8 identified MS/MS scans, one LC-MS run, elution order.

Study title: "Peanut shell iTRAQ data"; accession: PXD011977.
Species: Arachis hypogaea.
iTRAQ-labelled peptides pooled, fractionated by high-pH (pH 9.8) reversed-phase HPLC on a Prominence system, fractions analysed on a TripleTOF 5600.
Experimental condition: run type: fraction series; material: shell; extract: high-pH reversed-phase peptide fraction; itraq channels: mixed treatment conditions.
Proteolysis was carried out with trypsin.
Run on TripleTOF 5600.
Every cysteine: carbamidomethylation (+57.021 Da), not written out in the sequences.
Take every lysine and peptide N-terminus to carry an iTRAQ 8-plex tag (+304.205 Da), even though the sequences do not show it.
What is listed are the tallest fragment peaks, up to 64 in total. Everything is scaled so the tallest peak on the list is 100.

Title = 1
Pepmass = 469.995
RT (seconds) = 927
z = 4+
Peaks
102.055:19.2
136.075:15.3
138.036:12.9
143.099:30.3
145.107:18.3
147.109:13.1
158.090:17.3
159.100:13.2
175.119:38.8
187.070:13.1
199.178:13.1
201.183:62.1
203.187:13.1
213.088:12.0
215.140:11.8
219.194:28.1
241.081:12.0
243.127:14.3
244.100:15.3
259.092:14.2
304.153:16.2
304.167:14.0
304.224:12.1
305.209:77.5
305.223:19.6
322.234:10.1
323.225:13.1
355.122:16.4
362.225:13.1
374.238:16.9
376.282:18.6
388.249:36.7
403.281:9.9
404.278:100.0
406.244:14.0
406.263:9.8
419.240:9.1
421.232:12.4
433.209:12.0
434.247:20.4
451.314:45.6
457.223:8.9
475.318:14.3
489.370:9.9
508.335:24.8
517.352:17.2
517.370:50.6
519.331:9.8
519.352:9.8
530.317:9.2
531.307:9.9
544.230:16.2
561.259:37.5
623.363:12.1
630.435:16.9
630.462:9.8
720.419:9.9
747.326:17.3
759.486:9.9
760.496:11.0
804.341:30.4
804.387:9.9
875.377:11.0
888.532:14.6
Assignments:
ion	m/z
b1	404.28
b2	517.37
y1	175.12
y4	561.26
y7	804.34
immonium E	102.06
a1	376.28
y1-NH3	158.09
y6	747.33
y4-NH3	544.23
b5	888.53
y2	304.17
y3	433.21
y8	875.38
a2	489.37
b4	759.49
Best match: VLLEENAGGEQEER
Reliability: near certain
Modifications: only the fixed ones

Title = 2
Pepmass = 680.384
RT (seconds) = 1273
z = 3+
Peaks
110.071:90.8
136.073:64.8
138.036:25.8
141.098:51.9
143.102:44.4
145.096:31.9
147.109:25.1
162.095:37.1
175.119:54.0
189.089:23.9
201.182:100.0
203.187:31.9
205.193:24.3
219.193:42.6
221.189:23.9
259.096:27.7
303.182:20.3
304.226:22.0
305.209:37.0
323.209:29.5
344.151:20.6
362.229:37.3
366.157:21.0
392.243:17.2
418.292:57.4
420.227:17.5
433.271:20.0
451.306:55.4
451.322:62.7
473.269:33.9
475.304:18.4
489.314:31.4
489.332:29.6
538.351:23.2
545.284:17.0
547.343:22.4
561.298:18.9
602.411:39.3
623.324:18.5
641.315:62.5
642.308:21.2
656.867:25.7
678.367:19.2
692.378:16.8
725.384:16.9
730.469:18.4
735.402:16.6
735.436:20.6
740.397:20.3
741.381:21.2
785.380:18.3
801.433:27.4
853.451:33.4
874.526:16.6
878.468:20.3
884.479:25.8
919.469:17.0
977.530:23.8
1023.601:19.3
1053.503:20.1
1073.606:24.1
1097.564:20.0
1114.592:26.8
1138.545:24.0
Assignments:
ion	m/z
immonium H	110.07
y6	641.32
b1	418.29
y1	175.12
b3	602.41
tag ion	305.21
y8	853.45
b2	489.33
b9	1073.61
internal-QSGA	344.15
y3	303.18
b4	730.47
b6	874.53
Best match: IAIQSGAAGIIVSNHGAR
Reliability: very likely
Modifications: only the fixed ones

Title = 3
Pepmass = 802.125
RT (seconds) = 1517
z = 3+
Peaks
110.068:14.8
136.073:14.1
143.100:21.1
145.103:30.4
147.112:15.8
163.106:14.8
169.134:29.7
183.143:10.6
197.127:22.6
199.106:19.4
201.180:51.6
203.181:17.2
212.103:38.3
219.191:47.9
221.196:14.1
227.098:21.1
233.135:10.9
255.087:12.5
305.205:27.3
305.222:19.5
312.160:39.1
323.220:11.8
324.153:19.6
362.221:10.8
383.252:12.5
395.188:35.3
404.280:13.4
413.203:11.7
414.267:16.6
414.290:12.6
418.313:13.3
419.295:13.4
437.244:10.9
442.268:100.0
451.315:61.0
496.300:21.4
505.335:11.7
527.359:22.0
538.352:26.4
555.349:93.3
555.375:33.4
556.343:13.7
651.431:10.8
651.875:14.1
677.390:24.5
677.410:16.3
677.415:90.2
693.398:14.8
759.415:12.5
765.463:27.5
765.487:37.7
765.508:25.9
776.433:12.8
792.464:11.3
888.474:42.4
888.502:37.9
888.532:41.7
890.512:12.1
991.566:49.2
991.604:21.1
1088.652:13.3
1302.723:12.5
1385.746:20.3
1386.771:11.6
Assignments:
ion	m/z
b1	442.27
b2	555.35
y3	677.42
y1	451.32
y5	888.50
b4	765.49
a2	527.36
b6 2+	496.30
b6	991.60
b10-H2O	1385.75
internal-PEP	324.15
b10-H2O 2+	693.40
b9 2+	651.88
b7	1088.65
b9	1302.72
b4 2+	383.25
internal-PVDT	413.20
Best match: HLPLPEPVDTIPNPEK
Reliability: near certain
Modifications: only the fixed ones

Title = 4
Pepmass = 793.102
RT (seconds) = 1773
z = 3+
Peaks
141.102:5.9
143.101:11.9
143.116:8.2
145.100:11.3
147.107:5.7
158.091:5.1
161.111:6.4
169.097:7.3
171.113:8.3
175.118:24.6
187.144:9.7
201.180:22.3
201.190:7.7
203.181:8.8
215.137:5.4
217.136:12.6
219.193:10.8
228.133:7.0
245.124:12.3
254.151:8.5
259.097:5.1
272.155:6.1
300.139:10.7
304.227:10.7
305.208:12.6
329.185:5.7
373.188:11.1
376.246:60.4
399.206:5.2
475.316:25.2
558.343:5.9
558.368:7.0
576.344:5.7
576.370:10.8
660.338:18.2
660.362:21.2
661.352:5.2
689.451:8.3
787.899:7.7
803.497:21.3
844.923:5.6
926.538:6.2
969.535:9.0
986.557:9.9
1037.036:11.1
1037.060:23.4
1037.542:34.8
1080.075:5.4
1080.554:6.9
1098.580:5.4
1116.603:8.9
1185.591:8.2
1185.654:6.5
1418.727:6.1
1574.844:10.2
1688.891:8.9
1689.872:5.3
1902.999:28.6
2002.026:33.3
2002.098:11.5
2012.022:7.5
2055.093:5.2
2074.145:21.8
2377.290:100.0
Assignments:
ion	m/z
parent	2377.29
b1	376.25
y18	2002.03
y17	1903.00
b2	475.32
y1	175.12
b5	803.50
y6	660.34
y2-NH3	245.12
internal-PFQ	373.19
b3	576.37
internal-PAM	300.14
y9	986.56
y9-NH3	969.54
b4	689.45
y11-NH3	1185.59
y14 2+	787.90
y15 2+	844.92
y10-NH3	1098.58
internal-PAMV	399.21
y1-NH3	158.09
Best match: AVTINPFQSEGLRPAMVSR
Reliability: very likely
Modifications: only the fixed ones

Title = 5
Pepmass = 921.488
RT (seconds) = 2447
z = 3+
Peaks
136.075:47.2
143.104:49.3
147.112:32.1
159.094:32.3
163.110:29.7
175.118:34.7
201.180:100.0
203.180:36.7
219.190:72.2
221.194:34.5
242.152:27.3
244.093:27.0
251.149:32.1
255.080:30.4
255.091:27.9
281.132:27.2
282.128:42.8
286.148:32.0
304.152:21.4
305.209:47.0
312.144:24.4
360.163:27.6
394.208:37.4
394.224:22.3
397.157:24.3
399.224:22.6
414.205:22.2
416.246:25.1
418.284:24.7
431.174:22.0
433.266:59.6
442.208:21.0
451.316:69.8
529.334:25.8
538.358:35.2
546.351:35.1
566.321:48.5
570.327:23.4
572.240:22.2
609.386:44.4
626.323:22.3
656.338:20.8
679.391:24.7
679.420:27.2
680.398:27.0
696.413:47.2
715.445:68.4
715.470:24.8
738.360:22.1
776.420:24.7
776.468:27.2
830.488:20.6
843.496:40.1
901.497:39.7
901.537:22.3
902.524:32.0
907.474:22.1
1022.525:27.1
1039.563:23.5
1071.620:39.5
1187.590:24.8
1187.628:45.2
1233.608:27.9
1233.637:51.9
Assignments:
ion	m/z
y6	715.45
b1	433.27
tag ion	305.21
b2	546.35
y1	175.12
y2-NH3	286.15
b8-H2O	1233.61
b6	1022.53
b2-NH3	529.33
b5	907.47
Best match: QLTEMDQTIEQAGIANSVIIQR
Reliability: very likely
Modifications: only the fixed ones

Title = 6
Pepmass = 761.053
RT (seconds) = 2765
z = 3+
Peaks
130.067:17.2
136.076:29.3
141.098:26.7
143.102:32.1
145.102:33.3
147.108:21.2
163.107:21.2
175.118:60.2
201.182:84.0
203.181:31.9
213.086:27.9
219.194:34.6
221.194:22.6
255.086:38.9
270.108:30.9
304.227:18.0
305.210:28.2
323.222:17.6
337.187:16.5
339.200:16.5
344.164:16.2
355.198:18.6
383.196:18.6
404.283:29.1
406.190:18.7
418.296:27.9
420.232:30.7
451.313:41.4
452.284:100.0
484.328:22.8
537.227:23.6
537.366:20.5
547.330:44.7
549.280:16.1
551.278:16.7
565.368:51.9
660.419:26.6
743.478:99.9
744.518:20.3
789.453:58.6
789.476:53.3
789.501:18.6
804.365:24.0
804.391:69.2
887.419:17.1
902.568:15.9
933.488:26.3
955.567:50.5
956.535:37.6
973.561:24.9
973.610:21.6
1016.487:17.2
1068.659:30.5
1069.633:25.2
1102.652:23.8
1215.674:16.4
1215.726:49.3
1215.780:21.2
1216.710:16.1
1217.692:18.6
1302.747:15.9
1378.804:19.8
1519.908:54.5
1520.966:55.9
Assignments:
ion	m/z
y7	804.39
y1	175.12
b4	789.48
b6-H2O	955.57
b2	547.33
tag ion	305.21
b1	418.30
b3	660.42
y4	537.23
y3	406.19
y8-CH4SO	887.42
Best match: LEIELAEVEM[Oxidation]PGLMACR
Reliability: near certain
Modifications: oxidation on M10

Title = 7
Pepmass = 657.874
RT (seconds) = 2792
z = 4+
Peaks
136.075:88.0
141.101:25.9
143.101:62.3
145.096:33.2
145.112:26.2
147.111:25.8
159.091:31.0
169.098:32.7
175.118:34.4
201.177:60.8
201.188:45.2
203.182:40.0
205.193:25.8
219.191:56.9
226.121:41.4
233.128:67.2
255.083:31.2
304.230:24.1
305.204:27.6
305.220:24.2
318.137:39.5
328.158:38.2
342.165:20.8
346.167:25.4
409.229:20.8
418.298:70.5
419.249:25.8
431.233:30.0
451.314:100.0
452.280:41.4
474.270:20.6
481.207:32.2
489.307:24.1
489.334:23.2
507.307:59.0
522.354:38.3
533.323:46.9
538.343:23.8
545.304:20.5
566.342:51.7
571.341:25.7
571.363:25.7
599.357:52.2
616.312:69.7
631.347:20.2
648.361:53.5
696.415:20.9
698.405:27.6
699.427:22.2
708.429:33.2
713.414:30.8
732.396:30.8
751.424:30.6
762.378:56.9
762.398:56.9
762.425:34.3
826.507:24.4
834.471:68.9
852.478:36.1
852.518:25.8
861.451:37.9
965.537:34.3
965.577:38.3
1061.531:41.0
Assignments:
ion	m/z
y1	451.31
b5-H2O	834.47
b2	507.31
y2	522.35
b6	965.58
b5	852.48
y4	708.43
b4	751.42
b2-H2O	489.31
Best match: TTPFTLIVAFPAGATQGEAK
Reliability: very likely
Modifications: only the fixed ones

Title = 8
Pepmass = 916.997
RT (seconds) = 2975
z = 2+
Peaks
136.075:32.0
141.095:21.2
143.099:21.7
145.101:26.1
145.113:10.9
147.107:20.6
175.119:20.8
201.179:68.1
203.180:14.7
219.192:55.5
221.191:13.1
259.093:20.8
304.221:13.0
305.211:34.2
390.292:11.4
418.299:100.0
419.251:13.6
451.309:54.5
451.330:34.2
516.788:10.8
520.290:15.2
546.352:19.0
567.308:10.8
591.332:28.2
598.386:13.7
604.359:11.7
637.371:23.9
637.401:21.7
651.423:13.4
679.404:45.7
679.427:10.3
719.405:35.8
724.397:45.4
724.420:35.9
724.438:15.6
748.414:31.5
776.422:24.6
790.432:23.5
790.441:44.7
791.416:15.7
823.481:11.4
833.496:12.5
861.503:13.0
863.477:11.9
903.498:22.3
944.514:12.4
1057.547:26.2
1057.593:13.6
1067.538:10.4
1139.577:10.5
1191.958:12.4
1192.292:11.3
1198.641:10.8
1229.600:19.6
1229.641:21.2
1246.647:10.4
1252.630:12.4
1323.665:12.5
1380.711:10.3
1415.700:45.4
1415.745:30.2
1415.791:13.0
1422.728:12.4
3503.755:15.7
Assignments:
ion	m/z
b1	418.30
y11	1415.70
tag ion	305.21
immonium Y	136.08
y8	1057.55
b4	776.42
y1	175.12
y10	1229.60
y8-H2O 2+	520.29
Best match: LWGDIYTITYQR
Reliability: very likely
Modifications: only the fixed ones